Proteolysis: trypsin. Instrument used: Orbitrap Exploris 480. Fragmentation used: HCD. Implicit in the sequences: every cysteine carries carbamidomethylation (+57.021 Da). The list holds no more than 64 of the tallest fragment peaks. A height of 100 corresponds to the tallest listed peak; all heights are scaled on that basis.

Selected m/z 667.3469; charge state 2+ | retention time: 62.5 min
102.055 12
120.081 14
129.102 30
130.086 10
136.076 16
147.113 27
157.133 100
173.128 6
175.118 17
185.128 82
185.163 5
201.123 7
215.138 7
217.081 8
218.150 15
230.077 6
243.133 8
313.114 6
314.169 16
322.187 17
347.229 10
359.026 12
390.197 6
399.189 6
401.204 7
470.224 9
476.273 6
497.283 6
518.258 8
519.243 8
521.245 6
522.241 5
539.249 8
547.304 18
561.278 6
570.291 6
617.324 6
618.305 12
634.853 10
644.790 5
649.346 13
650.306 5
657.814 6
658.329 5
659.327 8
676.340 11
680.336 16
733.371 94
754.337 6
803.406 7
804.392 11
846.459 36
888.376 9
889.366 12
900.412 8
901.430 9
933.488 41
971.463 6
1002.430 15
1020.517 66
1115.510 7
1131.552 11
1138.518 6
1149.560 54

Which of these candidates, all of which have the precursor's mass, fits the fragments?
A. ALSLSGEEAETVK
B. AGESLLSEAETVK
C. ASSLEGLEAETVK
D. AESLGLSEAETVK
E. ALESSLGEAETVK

Candidate E, ALESSLGEAETVK. b and y ions that find a matching peak: 8 for A, 6 for B, 7 for C, 8 for D and 14 for E.

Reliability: high
Annotation: 157.133 (a2); 733.371 (y7); 185.128 (b2); 1020.517 (y10); 1149.560 (y11); 933.488 (y9); 846.459 (y8); 129.102 (y1-H2O); 147.113 (y1); 547.304 (y5); 314.169 (b3); 102.055 (Imm-E); 676.340 (y6); 1131.552 (y11-H2O); 347.229 (y3); 130.086 (y1-NH3); 470.224 (b5-H2O); 217.081 (internal ES); 659.327 (y6-NH3); 243.133 (internal LE); 215.138 (internal LE-CO); 401.204 (b4); 201.123 (internal SL); 476.273 (y4); 173.128 (internal SL-CO); 658.329 (b7)